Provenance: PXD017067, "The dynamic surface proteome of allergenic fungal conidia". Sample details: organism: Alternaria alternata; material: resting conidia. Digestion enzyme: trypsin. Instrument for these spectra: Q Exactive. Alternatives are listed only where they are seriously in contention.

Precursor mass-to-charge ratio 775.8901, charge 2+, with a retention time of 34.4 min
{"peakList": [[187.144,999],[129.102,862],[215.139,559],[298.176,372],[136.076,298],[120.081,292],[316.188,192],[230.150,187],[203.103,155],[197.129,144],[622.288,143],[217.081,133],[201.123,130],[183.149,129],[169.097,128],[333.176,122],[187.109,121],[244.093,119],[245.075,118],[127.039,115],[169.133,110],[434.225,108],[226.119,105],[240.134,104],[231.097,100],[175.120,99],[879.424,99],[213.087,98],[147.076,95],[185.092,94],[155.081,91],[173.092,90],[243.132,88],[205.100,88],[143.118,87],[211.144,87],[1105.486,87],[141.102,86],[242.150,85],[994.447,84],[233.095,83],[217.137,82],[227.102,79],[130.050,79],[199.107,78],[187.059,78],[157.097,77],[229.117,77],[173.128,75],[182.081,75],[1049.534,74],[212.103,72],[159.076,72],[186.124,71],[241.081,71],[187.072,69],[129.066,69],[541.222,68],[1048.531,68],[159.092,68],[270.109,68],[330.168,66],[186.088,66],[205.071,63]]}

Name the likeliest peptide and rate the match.
  TLTIQDSGIGMTKAD [99%]

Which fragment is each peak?
y2-H2O (187.072), a2 (187.144), b2-H2O (197.129), b2 (215.139), b3-H2O (298.176), b3 (316.188), y3 (333.176), y4 (434.225), y6 (622.288), y9 (879.424), y10 (994.447), y11-NH3 (1105.486)

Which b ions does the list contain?
b2 and b3.

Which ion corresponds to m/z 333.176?
The signal at m/z 333.176 corresponds to y3, namely the last 3 residues (KAD), charge 1+.

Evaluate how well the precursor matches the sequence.
The computed m/z is 775.8902; the error is therefore -0.1 ppm.

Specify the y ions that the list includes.
y3, y4, y6, y9 and y10.